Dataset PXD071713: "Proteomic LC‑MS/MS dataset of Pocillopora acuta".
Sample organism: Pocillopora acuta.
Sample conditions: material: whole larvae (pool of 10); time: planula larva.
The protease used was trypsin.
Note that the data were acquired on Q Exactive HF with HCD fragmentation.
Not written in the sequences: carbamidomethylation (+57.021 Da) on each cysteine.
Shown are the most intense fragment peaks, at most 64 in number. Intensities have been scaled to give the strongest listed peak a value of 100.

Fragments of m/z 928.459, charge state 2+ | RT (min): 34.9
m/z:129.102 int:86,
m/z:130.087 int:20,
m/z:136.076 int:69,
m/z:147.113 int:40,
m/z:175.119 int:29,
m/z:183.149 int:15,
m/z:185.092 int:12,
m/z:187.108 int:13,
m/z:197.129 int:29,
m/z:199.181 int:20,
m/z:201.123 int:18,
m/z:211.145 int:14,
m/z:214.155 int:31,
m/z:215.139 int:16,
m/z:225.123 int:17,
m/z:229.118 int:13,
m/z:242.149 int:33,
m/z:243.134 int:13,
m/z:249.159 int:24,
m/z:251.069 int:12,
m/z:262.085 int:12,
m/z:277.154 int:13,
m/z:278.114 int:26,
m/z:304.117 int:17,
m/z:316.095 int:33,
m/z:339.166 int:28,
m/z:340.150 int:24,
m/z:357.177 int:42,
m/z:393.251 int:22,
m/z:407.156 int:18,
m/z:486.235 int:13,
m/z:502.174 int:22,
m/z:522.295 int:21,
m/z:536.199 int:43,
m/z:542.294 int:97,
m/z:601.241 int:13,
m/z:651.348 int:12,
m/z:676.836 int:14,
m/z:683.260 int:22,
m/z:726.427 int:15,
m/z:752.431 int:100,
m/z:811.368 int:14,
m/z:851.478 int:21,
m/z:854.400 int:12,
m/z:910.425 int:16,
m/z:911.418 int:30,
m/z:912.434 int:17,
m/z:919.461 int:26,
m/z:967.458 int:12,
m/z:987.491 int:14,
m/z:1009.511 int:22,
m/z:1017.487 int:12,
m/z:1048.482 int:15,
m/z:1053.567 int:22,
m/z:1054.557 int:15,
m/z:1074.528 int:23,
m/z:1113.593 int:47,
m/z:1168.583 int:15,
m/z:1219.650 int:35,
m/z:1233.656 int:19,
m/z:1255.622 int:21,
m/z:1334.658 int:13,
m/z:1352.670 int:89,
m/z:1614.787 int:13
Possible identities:
#1 QLDFPSDSDVPLPGSGPK [99%]
Formula: C82H126N20O29
Matched intensity: 44%
Bonds covered: 9 of 17
Order taken from the database: Q1-L2, S8-V10, P11-L12, P13-P17
Explained peaks: 147.113 y1 +K, 542.294 y6, 752.431 y8 +PL, 1053.567 y11 +SDV, 1168.583 y12 +D, 1255.622 y13 +S, 1352.670 y14 +P, 676.836 y14 2+, 242.149 b2 +QL, 357.177 b3 +D, 129.102 y1-H2O, 130.087 y1-NH3, 1334.658 y14-H2O, 225.123 b2-NH3, 339.166 b3-H2O, 340.150 b3-NH3, 486.235 b4-H2O, 214.155 a2, 919.461 precursor-H2O 2+